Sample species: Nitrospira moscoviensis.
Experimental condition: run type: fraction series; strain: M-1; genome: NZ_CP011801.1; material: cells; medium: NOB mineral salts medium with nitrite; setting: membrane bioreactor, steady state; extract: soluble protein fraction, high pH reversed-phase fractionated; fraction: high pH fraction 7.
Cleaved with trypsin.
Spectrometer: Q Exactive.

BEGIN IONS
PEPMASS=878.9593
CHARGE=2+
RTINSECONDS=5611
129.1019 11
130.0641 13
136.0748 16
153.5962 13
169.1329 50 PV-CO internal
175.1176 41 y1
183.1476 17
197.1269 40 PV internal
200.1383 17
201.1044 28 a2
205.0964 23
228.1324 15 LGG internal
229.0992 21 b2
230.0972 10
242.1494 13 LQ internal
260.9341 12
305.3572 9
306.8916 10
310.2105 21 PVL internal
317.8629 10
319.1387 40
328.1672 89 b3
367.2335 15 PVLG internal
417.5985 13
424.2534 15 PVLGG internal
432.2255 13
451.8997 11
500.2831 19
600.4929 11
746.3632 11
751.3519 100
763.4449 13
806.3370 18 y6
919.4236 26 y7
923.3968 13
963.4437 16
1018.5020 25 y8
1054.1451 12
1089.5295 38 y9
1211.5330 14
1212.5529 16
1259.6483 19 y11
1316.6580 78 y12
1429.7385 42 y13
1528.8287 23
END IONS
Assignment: MPVLGGLAVLQEMNER (prob. 0.90)
Formula: C75H129N21O23S2 | Calculated monoisotopic mass: 1755.9012 Da | Mass error: +1.6 ppm | Share of listed intensity explained: 55% | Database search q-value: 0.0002 | Neutral mass: 1755.904 Da | Order taken from the database: M1-P2, G6-L7, Q11-E15